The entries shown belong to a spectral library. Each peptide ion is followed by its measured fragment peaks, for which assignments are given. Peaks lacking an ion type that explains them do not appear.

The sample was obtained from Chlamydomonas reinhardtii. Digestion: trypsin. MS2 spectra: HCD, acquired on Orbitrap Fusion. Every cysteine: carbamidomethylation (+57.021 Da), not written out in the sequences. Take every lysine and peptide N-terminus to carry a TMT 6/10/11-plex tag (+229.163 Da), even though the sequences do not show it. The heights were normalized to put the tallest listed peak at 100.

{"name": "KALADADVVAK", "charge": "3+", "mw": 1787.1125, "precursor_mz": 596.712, "peakList": [[230.170,17,"intact tag"],[329.736,4,"b2++"],[376.276,24,"y1"],[386.279,12,"b3++"],[421.798,6,"b4++"],[447.313,43,"y2"],[479.311,55,"b5++"],[514.830,9,"b6++"],[546.382,38,"y3"],[572.343,100,"b7++"],[590.713,7,"precursor-H2O+++"],[621.877,42,"b8++"],[645.451,26,"y4"],[671.413,19,"b9++"],[706.937,5,"b10++"],[760.474,9,"y5"],[831.515,23,"y6"],[946.535,7,"y7"],[957.607,5,"b5"],[1017.584,9,"y8"],[1143.679,9,"b7"],[1201.700,3,"y10"],[1242.743,4,"b8"],[1341.809,3,"b9"]]}
Estimated probability: 0.99

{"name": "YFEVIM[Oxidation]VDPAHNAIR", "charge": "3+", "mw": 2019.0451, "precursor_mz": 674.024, "peakList": [[110.071,4,"immonium H"],[175.119,6,"y1"],[219.117,3,"internal-M[Oxidation]V-CO"],[230.171,3,"intact tag"],[247.111,3,"internal-M[Oxidation]V"],[261.128,3,"internal-IM[Oxidation]"],[305.675,10,"y5++"],[341.194,3,"y6++"],[359.241,3,"y3"],[362.138,6,"internal-M[Oxidation]VD"],[389.720,23,"y7++"],[393.234,4,"b1"],[447.235,4,"y8++"],[473.284,10,"y4"],[491.237,2,"internal-PAHNA"],[496.765,2,"y9++"],[538.290,2,"y10-CH4SO++"],[540.304,6,"b2"],[570.288,2,"y10++"],[593.322,2,"y5-NH3"],[604.318,2,"internal-PAHNAI"],[610.343,14,"y5"],[641.351,3,"a3"],[652.691,10,"precursor-CH4SO+++"],[668.351,2,"precursor-NH3+++"],[669.346,46,"b3"],[681.381,10,"y6"],[740.420,7,"a4"],[750.407,2,"b4-H2O"],[761.409,5,"y7-NH3"],[768.415,77,"b4"],[778.434,100,"y7"],[853.507,3,"a5"],[863.482,2,"b5-H2O"],[876.436,2,"y8-NH3"],[881.499,39,"b5"],[893.461,22,"y8"],[964.535,7,"b6-CH4SO"],[992.531,12,"y9"],[1028.535,9,"b6"],[1063.605,1,"b7-CH4SO"],[1075.567,8,"y10-CH4SO"],[1127.603,2,"b7"],[1139.568,4,"y10"],[1178.634,7,"b8-CH4SO"],[1188.654,1,"y11-CH4SO"],[1242.629,6,"b8"]]}
Estimated probability: 0.99